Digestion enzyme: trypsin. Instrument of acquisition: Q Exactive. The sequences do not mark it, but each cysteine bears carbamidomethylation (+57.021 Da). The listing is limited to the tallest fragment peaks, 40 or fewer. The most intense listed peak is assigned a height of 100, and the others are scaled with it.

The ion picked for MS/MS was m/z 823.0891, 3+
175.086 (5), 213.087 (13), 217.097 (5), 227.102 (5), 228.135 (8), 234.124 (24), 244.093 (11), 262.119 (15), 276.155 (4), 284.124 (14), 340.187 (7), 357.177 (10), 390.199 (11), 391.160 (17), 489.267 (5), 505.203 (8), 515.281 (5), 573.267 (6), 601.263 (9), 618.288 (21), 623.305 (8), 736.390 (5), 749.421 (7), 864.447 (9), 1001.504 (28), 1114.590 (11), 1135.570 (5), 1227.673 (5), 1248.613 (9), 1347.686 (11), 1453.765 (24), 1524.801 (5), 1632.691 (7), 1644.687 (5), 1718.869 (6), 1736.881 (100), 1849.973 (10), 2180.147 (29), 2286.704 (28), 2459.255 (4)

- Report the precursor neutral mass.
  Result 2466.245 Da; calc: (m/z − 1.00728) × 3.

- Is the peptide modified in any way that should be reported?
  None to report.

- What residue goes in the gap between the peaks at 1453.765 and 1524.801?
  gap=71.036; residue=alanine (A); residue mass=71.037

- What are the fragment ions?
  - 276.155: y2
- 390.199: y3
- 489.267: y4
- 749.421: y6
- 864.447: y7
- 1001.504: y8
- 1114.590: y9
- 1227.673: y10
- 1453.765: y12
- 1524.801: y13
- 1736.881: y15
- 1849.973: y16
- 262.119: b2
- 391.160: b3
- 505.203: b4
- 618.288: b5
- 601.263: b5-NH3
- 234.124: a2
- 213.087: internal PD
- 227.102: internal PE
- 228.135: internal NL
- 244.093: internal EN
- 284.124: internal PDA
- 340.187: internal PEL
- 357.177: internal ENL
- 623.305: internal PDAPEL

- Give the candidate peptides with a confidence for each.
  NFENLIPDAPELIHDFLVNEK (confidence 99%)

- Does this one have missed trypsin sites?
  No.

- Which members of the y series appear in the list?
  y2, y3, y4, y6, y7, y8, y9, y10, y12, y13, y15 and y16.

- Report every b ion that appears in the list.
  b2, b3, b4 and b5.